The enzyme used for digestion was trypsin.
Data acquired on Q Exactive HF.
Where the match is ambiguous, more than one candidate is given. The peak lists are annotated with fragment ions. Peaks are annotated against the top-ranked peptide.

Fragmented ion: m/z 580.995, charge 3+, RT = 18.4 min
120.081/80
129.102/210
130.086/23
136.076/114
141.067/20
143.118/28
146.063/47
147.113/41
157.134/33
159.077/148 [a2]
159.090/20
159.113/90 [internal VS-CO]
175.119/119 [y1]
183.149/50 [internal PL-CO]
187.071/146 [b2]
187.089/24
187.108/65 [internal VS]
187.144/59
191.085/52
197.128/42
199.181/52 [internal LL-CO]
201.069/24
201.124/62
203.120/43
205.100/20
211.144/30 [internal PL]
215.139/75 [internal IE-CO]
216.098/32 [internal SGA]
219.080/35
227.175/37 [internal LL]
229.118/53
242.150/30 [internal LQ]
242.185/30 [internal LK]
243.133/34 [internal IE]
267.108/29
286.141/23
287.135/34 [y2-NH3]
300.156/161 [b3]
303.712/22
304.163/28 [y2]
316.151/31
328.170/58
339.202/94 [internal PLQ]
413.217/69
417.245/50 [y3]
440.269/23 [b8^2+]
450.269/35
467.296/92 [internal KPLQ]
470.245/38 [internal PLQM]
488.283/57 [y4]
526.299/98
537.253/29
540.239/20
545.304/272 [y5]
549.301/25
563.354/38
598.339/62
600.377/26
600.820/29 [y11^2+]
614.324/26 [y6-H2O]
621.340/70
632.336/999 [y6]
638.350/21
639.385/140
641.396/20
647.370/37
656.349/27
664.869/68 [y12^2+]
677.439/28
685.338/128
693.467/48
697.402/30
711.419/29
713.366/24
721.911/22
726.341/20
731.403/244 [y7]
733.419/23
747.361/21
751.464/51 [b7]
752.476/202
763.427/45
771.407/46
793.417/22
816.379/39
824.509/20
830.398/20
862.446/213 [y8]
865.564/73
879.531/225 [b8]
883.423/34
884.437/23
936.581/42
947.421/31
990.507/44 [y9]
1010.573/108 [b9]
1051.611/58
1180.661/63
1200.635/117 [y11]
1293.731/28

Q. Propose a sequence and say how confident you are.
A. DALLKPLQMVSGAIER
Estimated probability: 0.99
Lower-ranked matches: none in contention

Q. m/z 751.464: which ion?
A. The signal at m/z 751.464 is annotated b7: the first 7 residues (DALLKPL), charge 1+.